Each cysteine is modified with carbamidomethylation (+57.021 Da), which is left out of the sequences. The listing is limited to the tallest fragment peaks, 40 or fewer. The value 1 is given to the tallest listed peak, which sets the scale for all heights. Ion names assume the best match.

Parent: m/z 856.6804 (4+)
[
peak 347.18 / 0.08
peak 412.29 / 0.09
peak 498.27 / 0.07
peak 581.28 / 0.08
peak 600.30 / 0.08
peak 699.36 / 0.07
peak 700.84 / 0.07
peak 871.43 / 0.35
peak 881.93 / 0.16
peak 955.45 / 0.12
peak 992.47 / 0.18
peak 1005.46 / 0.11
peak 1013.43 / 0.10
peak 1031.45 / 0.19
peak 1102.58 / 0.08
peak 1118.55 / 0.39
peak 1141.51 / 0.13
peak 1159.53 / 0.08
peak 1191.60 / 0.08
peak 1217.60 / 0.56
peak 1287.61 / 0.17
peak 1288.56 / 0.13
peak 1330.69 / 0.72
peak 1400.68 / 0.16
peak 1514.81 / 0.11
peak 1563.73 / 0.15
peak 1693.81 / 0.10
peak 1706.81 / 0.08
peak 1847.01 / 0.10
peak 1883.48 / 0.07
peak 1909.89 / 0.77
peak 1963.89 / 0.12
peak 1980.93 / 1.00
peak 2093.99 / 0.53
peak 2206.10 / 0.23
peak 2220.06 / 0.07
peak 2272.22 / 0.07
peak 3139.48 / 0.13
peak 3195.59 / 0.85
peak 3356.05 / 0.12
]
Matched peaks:
  498.27 y(4)
  871.43 y(7)
  1159.53 y(9)
  1400.68 y(11)
  700.84 y(11)(2+)
  1563.73 y(12)
  1909.89 y(15)
  955.45 y(15)(2+)
  1980.93 y(16)
  3195.59 y(27)
  1005.46 b(9)
  1118.55 b(10)
  1217.60 b(11)
  1330.69 b(12)
  1514.81 b(14)
  1141.51 y(9)-18
  1963.89 y(16)-17
  600.30 b(11)-18(2+)
  412.29 int. KALV
First choice: DLGEEN[Deamidated]FKALVLIAFAQYLQQCPFEDHVK
Reliability: 80%
Other candidates: none of these 20%
Observed mass: 3422.692 Da

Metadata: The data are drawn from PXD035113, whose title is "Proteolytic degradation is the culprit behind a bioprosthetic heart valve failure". The sample was prepared from Homo sapiens. The proteins were cleaved with trypsin. Instrument | maXis.